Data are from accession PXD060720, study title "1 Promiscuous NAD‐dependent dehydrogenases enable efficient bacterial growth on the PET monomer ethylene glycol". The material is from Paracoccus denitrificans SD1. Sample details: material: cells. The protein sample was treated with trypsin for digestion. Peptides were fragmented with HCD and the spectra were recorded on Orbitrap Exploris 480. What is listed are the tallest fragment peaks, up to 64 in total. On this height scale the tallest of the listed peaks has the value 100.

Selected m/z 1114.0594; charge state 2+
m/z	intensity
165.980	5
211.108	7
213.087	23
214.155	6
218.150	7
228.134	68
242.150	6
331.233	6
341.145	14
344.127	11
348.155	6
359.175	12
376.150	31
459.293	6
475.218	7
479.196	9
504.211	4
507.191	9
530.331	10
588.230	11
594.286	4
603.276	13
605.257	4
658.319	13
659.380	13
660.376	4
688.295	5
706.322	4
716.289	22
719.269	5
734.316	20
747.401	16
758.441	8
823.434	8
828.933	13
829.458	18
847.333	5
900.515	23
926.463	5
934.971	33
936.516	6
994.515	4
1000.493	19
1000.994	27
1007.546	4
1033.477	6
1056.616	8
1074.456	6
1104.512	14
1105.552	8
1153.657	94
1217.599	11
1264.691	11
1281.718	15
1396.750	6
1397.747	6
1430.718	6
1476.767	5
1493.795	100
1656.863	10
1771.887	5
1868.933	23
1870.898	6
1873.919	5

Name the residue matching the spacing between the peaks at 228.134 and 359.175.
The difference is 131.041, which corresponds to methionine (M), residue mass 131.040.

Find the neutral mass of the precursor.
Multiplying (m/z − 1.00728) by 2 gives a neutral mass of 2226.104 Da.

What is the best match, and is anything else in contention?
VQMPDYPDQPGVAAVEAQLAK
Confidence in the match: 0.99

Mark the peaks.
211.108	b2-NH3
213.087	internal PD
218.150	y2
228.134	b2
331.233	y3
341.145	internal PDQ
344.127	internal MPD
359.175	b3
376.150	internal PDY
459.293	y4
504.211	internal YPDQ
507.191	internal MPDY
530.331	y5
588.230	internal PDYPD
594.286	internal PDQPGV
706.322	a6
716.289	internal PDYPDQ
734.316	b6
747.401	y15++
758.441	y7
828.933	y16++
900.515	y9
926.463	y18-NH3++
934.971	y18++
1000.493	y19++
1000.994	y19++ iso1
1074.456	b9
1105.552	precursor-NH3++
1153.657	y12
1264.691	y13-NH3
1281.718	y13
1396.750	y14
1397.747	y14 iso1
1476.767	y15-NH3
1493.795	y15
1656.863	y16
1771.887	y17
1868.933	y18
Apparently also in the isolation window: QIIGESGLNVIAADDLSDAAQK [z=2] - b2 242.150, y10 1033.477, y11 1104.512, y12 1217.599, y14 1430.718, y19 1873.919